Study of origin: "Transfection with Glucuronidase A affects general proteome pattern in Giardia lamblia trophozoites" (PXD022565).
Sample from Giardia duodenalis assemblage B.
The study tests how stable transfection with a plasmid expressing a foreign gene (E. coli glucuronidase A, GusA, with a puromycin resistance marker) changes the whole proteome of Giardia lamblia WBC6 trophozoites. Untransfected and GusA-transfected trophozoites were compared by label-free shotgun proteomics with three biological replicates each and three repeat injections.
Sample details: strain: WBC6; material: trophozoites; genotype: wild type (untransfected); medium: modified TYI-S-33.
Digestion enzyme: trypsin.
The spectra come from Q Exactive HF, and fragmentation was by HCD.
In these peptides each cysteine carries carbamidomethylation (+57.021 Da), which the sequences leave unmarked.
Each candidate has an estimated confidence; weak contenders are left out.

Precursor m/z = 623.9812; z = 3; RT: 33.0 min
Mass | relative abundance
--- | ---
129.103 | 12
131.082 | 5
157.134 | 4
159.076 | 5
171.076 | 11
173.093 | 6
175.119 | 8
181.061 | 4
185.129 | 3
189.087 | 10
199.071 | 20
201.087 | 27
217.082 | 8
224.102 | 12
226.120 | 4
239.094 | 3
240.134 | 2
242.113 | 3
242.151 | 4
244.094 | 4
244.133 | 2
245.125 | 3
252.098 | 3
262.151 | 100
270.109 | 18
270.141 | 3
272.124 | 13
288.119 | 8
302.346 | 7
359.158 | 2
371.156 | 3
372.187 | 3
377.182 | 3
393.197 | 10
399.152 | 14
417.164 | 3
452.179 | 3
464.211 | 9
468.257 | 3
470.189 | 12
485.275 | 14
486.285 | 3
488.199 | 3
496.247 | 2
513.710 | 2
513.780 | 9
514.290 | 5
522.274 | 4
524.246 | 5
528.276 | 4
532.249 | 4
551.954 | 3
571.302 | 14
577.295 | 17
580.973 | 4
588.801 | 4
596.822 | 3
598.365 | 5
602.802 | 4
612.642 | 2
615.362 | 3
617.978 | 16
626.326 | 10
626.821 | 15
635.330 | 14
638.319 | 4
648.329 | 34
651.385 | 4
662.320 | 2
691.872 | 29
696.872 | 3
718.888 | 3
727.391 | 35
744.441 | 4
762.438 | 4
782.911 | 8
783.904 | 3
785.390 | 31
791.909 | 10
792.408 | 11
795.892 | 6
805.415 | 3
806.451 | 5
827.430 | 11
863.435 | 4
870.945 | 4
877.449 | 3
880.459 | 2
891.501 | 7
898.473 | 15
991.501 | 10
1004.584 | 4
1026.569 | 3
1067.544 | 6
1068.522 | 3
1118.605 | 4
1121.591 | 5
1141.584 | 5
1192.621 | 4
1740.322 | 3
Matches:
#1 ESAEALQDKLHALSDSR: 0.99
Calculated mass: 1868.9228 Da
Precursor mass error: -0.6 ppm
Explained intensity: 75%
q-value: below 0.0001
Stretches of unproven order: none
Peaks accounted for:
131.08	internal SA-CO
157.13	internal AL-CO
159.08	internal SA
173.09	internal AE-CO
175.12	y1
185.13	internal AL
189.09	a2
199.07	b2-H2O
201.09	internal AE
217.08	b2
242.15	internal LQ
244.09	internal QD
245.13	y2-NH3
262.15	y2
270.11	b3-H2O
272.12	internal AEA
288.12	b3
359.16	internal SAEA
372.19	internal QDK
377.18	y3
393.20	y7++
399.15	b4-H2O
417.16	b4
464.21	y4
470.19	b5-H2O
485.28	internal LQDK
488.20	b5
528.28	y14+++
551.95	y15+++
571.30	y10++
577.30	y5
602.80	b11-H2O++
617.98	prec-H2O+++
626.33	y11-H2O++
626.82	y11-NH3++
635.33	y11++
638.32	b12-H2O++
648.33	y6
691.87	y12++
727.39	y13++
782.91	y14-H2O++
785.39	y7
791.91	y14++
792.41	y14++ M+1
795.89	b15-H2O++
827.43	y15++
870.95	y16++
880.46	y8-H2O
898.47	y8
1026.57	y9
1067.54	b10-H2O
1068.52	b10-NH3
1141.58	y10